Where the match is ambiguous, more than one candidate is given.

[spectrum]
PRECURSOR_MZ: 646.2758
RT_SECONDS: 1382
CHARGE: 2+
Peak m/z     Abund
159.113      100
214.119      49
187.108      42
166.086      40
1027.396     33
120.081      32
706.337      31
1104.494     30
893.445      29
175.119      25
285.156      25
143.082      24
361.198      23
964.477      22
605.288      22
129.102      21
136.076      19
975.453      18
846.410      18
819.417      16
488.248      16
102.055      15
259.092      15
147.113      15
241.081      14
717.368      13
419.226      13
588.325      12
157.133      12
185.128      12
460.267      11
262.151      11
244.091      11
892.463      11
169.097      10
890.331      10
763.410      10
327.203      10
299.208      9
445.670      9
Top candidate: SSQDHVDEEVF [weak]
Neutral mass: 1290.537 Da
Ion assignments: y1 = 166.09, b9 = 1027.40, immonium F = 120.08, immonium E = 102.06

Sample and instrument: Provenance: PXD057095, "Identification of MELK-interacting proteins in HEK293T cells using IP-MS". Sample origin: Homo sapiens. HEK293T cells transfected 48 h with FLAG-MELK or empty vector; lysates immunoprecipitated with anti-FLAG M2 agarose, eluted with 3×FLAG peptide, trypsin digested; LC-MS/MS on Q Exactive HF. The sample: strain: HEK293T; material: cell lysate; extract: anti-FLAG immunoprecipitate, 3×FLAG peptide eluate; time: 48 h after transfection. Protease for the digest: trypsin. Tandem mass spectra were obtained on Q Exactive HF by means of HCD fragmentation.